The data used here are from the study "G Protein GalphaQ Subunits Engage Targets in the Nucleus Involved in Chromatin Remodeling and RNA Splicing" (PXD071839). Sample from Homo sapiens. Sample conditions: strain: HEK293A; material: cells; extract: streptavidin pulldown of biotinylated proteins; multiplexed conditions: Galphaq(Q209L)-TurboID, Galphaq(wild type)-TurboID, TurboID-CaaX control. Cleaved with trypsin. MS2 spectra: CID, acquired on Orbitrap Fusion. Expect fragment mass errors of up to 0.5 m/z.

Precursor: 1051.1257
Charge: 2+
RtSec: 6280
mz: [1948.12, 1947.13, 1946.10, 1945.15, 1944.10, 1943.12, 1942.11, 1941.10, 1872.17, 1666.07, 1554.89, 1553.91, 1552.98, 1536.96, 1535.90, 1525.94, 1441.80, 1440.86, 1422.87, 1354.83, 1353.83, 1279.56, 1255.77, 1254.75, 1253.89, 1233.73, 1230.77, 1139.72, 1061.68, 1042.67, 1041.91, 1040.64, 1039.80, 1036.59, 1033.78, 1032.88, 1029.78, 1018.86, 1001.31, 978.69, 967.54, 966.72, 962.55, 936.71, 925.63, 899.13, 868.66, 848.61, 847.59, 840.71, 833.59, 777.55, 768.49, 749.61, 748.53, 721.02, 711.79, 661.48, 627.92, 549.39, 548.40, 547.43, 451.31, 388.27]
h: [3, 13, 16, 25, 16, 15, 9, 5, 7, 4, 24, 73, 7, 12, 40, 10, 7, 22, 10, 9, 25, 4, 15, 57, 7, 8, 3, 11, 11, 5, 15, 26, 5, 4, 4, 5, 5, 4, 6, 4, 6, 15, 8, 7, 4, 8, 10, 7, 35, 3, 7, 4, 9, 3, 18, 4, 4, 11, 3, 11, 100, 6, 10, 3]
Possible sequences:
1) [TMTpro]-MK[TMTpro]GDVDVSLPK[TMTpro] (confidence 99%)
PTMs: a TMTpro tag on the N-terminus, a TMTpro tag on K2 and a TMTpro tag on K11
Elemental formula: C75[13C]21H164N16[15N]6O26S
Monoisotopic mass: 2100.2434 Da
Source protein: Neuroblast differentiation-associated protein AHNAK (AHNAK, Q09666)
Location: 4143-4153
Measured neutral mass: 2100.237 Da
Order taken from the database: none
Ion assignments: 451.31 -> y1 | 548.40 -> y2 | 549.39 -> y2 iso1 | 627.92 -> b6^2+ | 661.48 -> y3 | 721.02 -> b8^2+ | 748.53 -> y4 | 749.61 -> y4 iso1 | 768.49 -> b9-H2O^2+ | 777.55 -> b9^2+ | 833.59 -> y10^2+ | 840.71 -> a2 | 847.59 -> y5 | 848.61 -> y5 iso1 | 868.66 -> b2 | 925.63 -> b3 | 962.55 -> y6 | 1040.64 -> b4 | 1041.91 -> parent-H2O^2+ | 1061.68 -> y7 | 1139.72 -> b5 | 1233.73 -> y9 | 1254.75 -> b6 | 1255.77 -> b6 iso1 | 1353.83 -> b7 | 1354.83 -> b7 iso1 | 1422.87 -> b8-H2O | 1440.86 -> b8 | 1441.80 -> b8 iso1 | 1525.94 -> a9 | 1535.90 -> b9-H2O | 1536.96 -> b9-H2O iso1 | 1553.91 -> b9 | 1554.89 -> b9 iso1 | 1666.07 -> y10